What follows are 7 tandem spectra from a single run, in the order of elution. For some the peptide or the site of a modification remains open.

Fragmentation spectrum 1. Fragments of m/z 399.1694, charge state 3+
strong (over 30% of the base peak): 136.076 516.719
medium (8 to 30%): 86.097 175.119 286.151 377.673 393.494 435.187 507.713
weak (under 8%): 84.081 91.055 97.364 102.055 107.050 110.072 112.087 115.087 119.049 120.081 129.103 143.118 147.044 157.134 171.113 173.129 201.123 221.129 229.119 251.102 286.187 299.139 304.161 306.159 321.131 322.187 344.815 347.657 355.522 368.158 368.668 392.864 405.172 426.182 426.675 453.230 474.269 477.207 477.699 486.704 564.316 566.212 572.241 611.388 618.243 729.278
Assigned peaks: y(1) +R (175.119) | y(2) +E (304.161) | y(5) 2+ +GIE[+37.9469] (321.131) | y(6) 2+ +L (377.673) | y(7) 2+ +D (435.187) | y(8) 2+ +Y (516.719) | y(8) 3+ (344.815) | y(2)-H2O (286.151) | y(6)-H2O 2+ (368.668) | y(7)-H2O 2+ (426.182) | y(7)-NH3 2+ (426.675) | y(8)-H2O 2+ (507.713) | a(2) (299.139) | parent-NH3 3+ (393.494) | internal-LG-CO (143.118) | internal-LG (171.113) | internal-DL-CO (201.123) | internal-DL (229.119) | Imm-L/I (86.097) | Imm-E (102.055) | Imm-R-NH3 (112.087) | Imm-Y (136.076)
Best hit: YYDLGIEER with a calcium ion in place of two protons (+37.947 Da); the site is not settled (fairly high)
Protein's organism: Paracoccus denitrificans

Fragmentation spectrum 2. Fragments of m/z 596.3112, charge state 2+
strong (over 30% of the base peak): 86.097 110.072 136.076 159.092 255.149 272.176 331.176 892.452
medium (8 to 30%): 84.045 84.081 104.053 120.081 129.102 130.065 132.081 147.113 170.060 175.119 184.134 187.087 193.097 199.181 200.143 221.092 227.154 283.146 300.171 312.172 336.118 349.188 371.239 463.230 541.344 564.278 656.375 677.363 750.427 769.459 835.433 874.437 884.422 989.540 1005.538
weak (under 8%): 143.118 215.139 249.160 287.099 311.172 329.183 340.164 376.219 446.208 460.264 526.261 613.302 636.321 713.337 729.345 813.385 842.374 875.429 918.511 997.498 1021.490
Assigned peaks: y(1) +K (147.113) | y(2) +W[+15.9949] (349.188) | y(3) +N (463.230) | y(4) +T (564.278) | y(5) +L (677.363) | y(7) +GT (835.433) | y(8) +G (892.452) | y(9) +L (1005.538) | b(2) +WL (300.171) | y(1)-H2O (129.102) | y(2)-H2O (331.176) | y(3)-NH3 (446.208) | y(8)-H2O (874.437) | y(8)-NH3 (875.429) | a(2) (272.176) | internal-TL (215.139) | internal-LTN-H2O (311.172) | internal-LTN (329.183) | Imm-K-NH3 (84.081) | Imm-L/I (86.097) | Imm-W (159.092)
Best hit: WLGGTLTNW[+15.9949]K (fairly high)
Precursor mass error: -0.5 ppm | Bond coverage: 8 of 9 | Protein's organism: Paracoccus denitrificans

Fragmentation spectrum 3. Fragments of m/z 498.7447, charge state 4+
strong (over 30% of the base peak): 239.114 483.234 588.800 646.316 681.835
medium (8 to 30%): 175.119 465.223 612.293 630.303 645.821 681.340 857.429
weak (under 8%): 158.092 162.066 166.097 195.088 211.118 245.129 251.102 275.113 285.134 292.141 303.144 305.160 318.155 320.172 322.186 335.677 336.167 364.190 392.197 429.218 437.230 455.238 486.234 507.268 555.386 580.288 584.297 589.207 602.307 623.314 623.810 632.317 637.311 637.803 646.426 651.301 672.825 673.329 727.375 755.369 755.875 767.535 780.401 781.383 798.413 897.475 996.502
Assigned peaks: y(1) +R (175.119) | y(2) +F (322.186) | y(4) +FY (632.317) | y(6) +PQ (857.429) | y(6) 2+ (429.218) | y(7) 2+ +R (507.268) | y(8) 2+ +Y (588.800) | y(9) 2+ +N[+0.9840] (646.316) | y(10) 2+ +A (681.835) | y(11) 2+ +F (755.369) | b(2) +HT (239.114) | b(3) +P (336.167) | b(4) +F (483.234) | b(5) +F (630.303) | y(1)-NH3 (158.092) | y(2)-NH3 (305.160) | y(7)-NH3 (996.502) | y(8)-NH3 2+ (580.288) | y(9)-NH3 2+ (637.803) | b(3)-H2O (318.155) | b(4)-H2O (465.223) | b(5)-H2O (612.293) | a(2) (211.118) | a(4) (455.238) | a(5) (602.307) | internal-PF (245.129) | internal-YR (320.172) | internal-PFF (392.197) | y(11) 2+ M+1 (755.875)
Best hit: HTPFFAN[+0.9840]YRPQFYFR (high)
Precursor mass error: +0.9 ppm | Bond coverage: 11 of 14 | Protein's organism: Paracoccus denitrificans

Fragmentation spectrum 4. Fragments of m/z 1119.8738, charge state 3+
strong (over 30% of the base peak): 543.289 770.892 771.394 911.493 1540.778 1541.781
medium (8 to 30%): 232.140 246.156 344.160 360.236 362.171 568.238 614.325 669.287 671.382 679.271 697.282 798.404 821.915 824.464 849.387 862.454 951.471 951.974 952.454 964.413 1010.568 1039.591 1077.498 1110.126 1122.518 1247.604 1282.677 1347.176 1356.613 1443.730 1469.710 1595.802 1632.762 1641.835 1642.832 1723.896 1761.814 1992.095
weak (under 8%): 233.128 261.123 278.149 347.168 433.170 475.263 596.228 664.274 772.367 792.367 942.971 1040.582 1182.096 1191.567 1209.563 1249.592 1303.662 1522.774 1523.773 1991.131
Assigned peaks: y(2) +GR (232.140) | y(3) +N[+0.9840] (347.168) | y(5) +PV (543.289) | y(6) +A (614.325) | y(8) +PL (824.464) | y(9) +S (911.493) | y(10) +V (1010.568) | y(13) +GNT (1282.677) | y(16) +PSE (1595.802) | y(16) 2+ (798.404) | b(6) (792.367) | b(10) (1122.518) | b(11) +S (1209.563) | b(12) +F (1356.613) | b(13) +L (1469.710) | b(14) +Y (1632.762) | b(15) +E (1761.814)
Best hit: KFTDNWSGSVSFLYEPSEGNTVSPLAPVN[+0.9840]GR at M+1 (medium)

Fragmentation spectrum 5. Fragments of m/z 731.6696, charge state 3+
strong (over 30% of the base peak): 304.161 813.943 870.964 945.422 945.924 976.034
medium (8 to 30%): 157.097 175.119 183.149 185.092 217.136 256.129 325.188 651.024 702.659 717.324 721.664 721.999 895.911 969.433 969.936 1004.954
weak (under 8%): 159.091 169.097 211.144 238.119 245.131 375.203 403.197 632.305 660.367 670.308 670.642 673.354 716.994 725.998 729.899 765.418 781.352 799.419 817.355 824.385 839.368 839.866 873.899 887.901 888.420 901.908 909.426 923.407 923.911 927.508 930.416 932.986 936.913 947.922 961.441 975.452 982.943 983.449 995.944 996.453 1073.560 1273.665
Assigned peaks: none
Best hit: no reliable match

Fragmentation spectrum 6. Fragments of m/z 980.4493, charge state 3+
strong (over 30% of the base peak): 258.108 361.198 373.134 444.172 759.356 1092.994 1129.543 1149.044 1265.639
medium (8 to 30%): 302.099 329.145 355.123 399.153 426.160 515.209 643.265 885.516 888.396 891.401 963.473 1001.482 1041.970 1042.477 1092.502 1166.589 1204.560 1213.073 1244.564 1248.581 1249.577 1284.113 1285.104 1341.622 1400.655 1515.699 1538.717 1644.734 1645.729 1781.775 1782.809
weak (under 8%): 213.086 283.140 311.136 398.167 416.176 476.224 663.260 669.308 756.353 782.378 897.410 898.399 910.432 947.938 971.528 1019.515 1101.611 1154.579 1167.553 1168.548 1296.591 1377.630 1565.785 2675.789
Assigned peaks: y(2) +WR (361.198) | y(3) +D (476.224) | y(5) +PW (759.356) | y(6) +E (888.396) | y(7) +L (1001.482) | y(9) +GA (1129.543) | y(10) +N[+0.9840] (1244.564) | y(12) +GV (1400.655) | b(3) +ADA (258.108) | b(4) +D (373.134) | b(5) +A (444.172) | b(6) +A (515.209) | b(7) +Q (643.265) | b(8) +L (756.353) | b(4)-H2O (355.123) | b(5)-H2O (426.160) | a(5) (416.176) | internal-DAD (302.099) | internal-ADAA (329.145)
Best hit: ADADAAQLTGMLHENGVN[+0.9840]GALEPWDWR at M+1 (fairly high)
Bond coverage: 14 of 26 | Protein's organism: Paracoccus denitrificans

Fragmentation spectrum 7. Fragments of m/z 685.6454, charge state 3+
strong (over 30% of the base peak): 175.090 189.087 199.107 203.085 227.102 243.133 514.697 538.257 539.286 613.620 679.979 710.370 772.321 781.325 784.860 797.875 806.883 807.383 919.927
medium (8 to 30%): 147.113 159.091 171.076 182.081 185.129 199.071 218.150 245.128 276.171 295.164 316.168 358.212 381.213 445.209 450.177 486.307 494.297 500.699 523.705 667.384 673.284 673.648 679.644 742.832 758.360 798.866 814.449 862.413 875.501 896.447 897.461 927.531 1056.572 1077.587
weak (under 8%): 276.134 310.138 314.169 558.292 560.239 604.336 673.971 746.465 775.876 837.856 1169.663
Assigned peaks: y(1) +K (147.113) | y(2) +A (218.150) | y(3) +Y (381.213) | y(4) +I (494.297) | y(6) +TD (710.370) | y(7) +W (896.447) | y(12) 2+ (758.360) | y(13) 2+ +P (806.883) | y(15) 2+ +PE (919.927) | y(15) 3+ (613.620) | y(13)-H2O 2+ (797.875) | b(2)-H2O (199.071) | a(2) (189.087) | parent-H2O 3+ (679.644) | Imm-W (159.091) | parent-H2O 3+ M+1 (679.979) | y(13) 2+ M+1 (807.383)
Best hit: ESPEPPLEELWTDIYAK with a calcium ion in place of two protons (+37.947 Da); the site is not settled (fairly high)
Protein's organism: Paracoccus denitrificans

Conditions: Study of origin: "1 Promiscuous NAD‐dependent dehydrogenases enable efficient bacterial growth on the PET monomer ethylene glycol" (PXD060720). The sample material stems from Paracoccus denitrificans SD1. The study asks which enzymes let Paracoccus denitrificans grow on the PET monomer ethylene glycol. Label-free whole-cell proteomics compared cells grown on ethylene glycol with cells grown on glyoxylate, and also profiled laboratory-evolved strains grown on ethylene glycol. Cell pellets lysed in detergent with heat and sonication, reduced (TCEP), alkylated (iodoacetamide), SP3 cleanup and tryptic digest, C18 desalting; nanoLC C18 reversed-phase, Orbitrap, data-independent acquisition. Recorded for this sample: material: cells. Peptides were generated by digestion with trypsin. Acquisition: HCD on Orbitrap Exploris 480.